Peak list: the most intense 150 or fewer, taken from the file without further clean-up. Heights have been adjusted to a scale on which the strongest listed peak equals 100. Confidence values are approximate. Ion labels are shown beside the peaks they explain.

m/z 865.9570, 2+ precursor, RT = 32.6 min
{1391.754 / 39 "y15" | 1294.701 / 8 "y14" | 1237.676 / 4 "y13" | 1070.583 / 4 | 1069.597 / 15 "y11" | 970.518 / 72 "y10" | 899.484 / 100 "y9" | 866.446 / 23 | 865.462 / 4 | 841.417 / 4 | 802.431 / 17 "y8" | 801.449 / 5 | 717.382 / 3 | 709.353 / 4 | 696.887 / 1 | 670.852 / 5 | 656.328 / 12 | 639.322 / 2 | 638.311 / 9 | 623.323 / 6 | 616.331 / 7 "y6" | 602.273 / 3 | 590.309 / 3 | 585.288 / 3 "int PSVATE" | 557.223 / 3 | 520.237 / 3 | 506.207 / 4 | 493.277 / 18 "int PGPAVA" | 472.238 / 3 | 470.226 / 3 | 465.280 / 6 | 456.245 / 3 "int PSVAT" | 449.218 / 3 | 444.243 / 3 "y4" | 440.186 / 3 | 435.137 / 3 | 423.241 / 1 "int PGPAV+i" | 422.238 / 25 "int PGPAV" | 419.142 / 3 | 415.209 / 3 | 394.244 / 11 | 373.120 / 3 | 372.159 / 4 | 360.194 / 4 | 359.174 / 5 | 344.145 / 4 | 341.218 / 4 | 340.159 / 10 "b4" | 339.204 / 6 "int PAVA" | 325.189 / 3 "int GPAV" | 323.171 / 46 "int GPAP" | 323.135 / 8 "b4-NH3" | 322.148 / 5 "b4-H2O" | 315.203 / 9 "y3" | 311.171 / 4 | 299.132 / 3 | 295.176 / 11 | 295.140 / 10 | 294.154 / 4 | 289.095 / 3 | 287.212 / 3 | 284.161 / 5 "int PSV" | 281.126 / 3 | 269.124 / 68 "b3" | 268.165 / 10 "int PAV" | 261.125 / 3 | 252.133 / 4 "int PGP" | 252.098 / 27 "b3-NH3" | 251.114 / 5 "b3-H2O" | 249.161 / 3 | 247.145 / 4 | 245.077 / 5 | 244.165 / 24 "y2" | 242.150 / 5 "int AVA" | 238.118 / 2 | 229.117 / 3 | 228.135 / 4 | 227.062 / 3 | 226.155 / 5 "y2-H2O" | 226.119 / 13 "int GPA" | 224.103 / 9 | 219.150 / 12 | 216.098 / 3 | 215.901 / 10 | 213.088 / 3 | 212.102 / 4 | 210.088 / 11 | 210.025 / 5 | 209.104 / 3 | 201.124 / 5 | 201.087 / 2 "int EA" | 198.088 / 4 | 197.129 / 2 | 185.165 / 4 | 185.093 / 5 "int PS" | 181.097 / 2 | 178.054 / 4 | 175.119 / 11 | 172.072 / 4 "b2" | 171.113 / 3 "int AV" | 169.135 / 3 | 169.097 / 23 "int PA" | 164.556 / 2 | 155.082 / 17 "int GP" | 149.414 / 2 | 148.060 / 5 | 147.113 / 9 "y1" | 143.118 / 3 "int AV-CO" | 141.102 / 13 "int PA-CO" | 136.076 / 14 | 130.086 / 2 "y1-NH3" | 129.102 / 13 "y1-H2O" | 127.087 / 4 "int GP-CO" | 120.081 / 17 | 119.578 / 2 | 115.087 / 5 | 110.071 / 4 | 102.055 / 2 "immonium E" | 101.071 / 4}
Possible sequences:
  NGPAPGPAVAPSVATEAPK: high, 99%
Modified residues: none | Elemental formula: C76H123N21O25 | Calculated monoisotopic mass: 1729.8999 Da | Error: -0.3 ppm | Explained intensity: 64% | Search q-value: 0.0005 | Protein: Spliceosome associated factor 3, U4/U6 recycling protein (Sart3, Q9JLI8) | Protein positions: 931-949 | Measured neutral mass: 1729.899 Da | Cleavage: one end was not made by the enzyme | Order not shown by the fragments: N1-G2, P7-A8, S12-V13, A14-T15

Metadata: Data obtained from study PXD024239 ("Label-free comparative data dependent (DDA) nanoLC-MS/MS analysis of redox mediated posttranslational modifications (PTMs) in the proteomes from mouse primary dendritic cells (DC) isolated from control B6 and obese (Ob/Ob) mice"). organism=Mus musculus. Digest: trypsin. The instrument in this experiment was Q Exactive HF.